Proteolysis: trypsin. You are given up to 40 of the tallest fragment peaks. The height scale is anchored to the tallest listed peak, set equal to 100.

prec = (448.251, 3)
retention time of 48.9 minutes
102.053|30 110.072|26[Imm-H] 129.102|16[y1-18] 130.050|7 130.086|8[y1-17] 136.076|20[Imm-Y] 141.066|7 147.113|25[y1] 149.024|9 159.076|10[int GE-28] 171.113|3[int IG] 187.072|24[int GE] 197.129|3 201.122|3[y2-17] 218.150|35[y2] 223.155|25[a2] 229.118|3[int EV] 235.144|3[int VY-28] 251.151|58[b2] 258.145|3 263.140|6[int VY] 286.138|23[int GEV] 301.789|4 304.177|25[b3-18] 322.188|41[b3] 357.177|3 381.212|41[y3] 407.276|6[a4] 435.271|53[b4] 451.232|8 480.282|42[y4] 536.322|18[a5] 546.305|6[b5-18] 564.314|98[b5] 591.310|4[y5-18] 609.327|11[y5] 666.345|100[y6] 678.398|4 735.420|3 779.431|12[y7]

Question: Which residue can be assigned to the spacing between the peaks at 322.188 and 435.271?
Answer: Observed 113.083, residue mass 113.084, matched to leucine or isoleucine (L/I).

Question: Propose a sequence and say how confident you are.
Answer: HLALEIGEVYAK (firm, 99%)